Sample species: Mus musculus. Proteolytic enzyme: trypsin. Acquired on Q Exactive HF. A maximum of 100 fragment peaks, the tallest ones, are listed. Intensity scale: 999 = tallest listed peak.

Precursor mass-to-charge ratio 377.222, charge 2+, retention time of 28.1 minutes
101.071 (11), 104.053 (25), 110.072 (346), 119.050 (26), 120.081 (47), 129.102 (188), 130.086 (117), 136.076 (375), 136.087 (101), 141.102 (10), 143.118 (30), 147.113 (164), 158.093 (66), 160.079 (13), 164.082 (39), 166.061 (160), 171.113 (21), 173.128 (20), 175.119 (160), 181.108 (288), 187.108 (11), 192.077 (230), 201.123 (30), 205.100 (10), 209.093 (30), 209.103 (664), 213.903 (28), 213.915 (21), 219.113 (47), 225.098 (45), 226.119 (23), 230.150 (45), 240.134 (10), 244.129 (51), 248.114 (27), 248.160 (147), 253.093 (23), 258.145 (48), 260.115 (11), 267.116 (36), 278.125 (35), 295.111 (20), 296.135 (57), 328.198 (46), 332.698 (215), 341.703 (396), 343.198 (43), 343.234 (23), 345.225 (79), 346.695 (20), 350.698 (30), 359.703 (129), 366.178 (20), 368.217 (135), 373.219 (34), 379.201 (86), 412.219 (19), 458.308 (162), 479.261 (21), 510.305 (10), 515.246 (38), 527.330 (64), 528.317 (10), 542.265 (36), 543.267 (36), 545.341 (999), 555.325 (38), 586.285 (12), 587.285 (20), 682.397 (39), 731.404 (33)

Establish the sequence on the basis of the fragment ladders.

The precursor ion at m/z 377.222 carries charge 2+, so its neutral mass is 752.429 Da.

From the C-terminus, the y series, with water plus one proton (19.018) as its origin:
y1 175.119: +156.101 = R
y3 345.225: +170.106 = a gap consistent with A + V, or G + L/I
y4 458.308: +113.083 = L/I
y5 545.341: +87.033 = S
y6 682.397: +137.056 = H
Spacing between the final y ion and MH+: 71.04 = A

Take a proton (1.007) as the start and read the b series from the N-terminus:
b2 209.103: +208.096 = a gap consistent with A + H
b3 296.135: +87.032 = S

These steps get as far as AHSL[gap 170.106]R, leaving the gaps open. Read L as L or I.

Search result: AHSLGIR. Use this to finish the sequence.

170.106 Da is GI, whose residues add up to 170.106.
Total: 752.429 Da calculated, 752.429 Da from the precursor.

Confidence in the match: 99%
Ions assigned: 175.119 = y1; 345.225 = y3; 458.308 = y4; 545.341 = y5; 682.397 = y6; 341.703 = y6(2+); 209.103 = b2; 296.135 = b3; 158.093 = y1-NH3; 328.198 = y3-NH3; 527.330 = y5-H2O; 528.317 = y5-NH3; 332.698 = y6-H2O(2+); 278.125 = b3-H2O; 181.108 = a2; 368.217 = precursor-H2O(2+); 143.118 = internal LG-CO; 171.113 = internal LG; 173.128 = internal SL-CO; 201.123 = internal SL; 225.098 = internal HS; 240.134 = internal SLG-H2O; 258.145 = internal SLG; 110.072 = imm H